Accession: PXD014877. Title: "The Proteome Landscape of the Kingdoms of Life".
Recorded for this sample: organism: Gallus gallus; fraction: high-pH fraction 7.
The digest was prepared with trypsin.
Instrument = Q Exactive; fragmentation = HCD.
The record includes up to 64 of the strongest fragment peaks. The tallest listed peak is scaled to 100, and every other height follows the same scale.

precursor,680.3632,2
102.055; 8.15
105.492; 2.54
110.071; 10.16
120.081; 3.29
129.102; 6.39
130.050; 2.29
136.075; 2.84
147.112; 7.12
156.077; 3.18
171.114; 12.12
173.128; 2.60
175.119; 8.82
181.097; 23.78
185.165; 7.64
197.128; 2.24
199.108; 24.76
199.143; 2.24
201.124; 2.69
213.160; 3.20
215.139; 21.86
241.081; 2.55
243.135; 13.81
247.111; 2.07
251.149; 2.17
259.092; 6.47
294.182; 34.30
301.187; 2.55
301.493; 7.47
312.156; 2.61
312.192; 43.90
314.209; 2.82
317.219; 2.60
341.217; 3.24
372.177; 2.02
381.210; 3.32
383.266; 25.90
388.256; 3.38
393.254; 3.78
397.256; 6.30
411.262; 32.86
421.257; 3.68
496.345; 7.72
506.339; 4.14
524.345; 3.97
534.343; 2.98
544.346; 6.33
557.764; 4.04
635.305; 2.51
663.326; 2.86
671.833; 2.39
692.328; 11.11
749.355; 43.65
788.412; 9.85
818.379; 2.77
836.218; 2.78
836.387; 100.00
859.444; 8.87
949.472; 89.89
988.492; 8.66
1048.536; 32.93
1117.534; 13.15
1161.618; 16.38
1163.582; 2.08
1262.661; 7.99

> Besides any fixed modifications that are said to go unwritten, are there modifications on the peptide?
No, nothing to report.

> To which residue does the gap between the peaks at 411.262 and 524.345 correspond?
The difference is 113.083, which corresponds to leucine or isoleucine (L/I), residue mass 113.084.

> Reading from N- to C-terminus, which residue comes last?
Arginine (R)

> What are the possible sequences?
PTLVLSGGSSTGAGR [0.99]

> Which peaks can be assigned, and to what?
836.387	y10
949.472	y11
312.192	b3
749.355	y9
294.182	b3-H2O
1048.536	y12
411.262	b4
383.266	a4
199.108	b2
181.097	b2-H2O
215.139	internal-TL
1161.618	y13
171.114	a2
692.328	y8
175.119	y1
1262.661	y14
185.165	internal-LV-CO
506.339	b5-H2O
524.345	b5
393.254	b4-H2O
213.160	internal-LV
314.209	internal-TLV
818.379	y10-H2O
201.124	internal-LS
173.128	internal-LS-CO
635.305	y7
197.128	internal-TL-H2O

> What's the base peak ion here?
Assignment for m/z 836.387: y10, i.e. the last 10 residues (SGGSSTGAGR), charge 1+.